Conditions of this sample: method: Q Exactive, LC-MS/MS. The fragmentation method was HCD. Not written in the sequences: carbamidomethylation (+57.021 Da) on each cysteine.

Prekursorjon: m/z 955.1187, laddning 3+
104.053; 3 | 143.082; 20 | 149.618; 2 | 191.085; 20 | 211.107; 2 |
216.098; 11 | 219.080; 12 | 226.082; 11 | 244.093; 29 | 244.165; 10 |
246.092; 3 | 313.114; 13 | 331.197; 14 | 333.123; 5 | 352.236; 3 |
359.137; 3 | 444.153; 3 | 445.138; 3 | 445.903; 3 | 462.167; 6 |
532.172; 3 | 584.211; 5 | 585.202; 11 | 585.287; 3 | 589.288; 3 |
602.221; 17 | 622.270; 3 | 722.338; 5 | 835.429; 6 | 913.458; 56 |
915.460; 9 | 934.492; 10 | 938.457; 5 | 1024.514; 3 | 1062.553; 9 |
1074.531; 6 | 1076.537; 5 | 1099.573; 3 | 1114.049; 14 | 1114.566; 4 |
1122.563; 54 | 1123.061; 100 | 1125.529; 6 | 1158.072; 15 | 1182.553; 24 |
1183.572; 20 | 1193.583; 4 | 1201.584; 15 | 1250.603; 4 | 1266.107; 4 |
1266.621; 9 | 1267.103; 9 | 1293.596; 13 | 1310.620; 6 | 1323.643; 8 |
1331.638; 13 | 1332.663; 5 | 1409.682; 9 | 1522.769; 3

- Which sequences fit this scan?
  1. SMNESAPTGITDHIVQGPDPNLEESPK: very strong, 99%

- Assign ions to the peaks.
  1123.06 y21^2 iso1 | 913.46 y8 | 1122.56 y21^2 | 244.09 int. NE | 1182.55 y11 | 191.09 a2 | 602.22 b6-H2O | 1158.07 y22^2 | 1201.58 y23^2 | 331.20 y3 | 1114.05 y21-NH3^2 | 1293.60 y12-NH3 | 219.08 b2 | 226.08 int. NE-H2O | 216.10 int. NE-CO | 244.17 y2 | 1409.68 y13 | 1267.10 b24^2 | 462.17 b4 | 1125.53 y10 | 1310.62 y12 | 938.46 y17^2 | 333.12 b3 | 1266.11 y24^2 | 1522.77 y14 | 246.09 int. MN | 589.29 y5 | 445.14 b4-NH3 | 585.29 int. PTGITD | 104.05 imm. M | 444.15 b4-H2O | 532.17 b5-NH3

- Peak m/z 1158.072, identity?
  The peak at m/z 1158.072 is assigned to y22^2, which represents the last 22 residues (APTGITDHIVQGPDPNLEESPK), charge 2+.

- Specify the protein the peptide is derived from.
  OCIA domain-containing protein 1 (OCIAD1, Q9NX40), residues 167 to 193.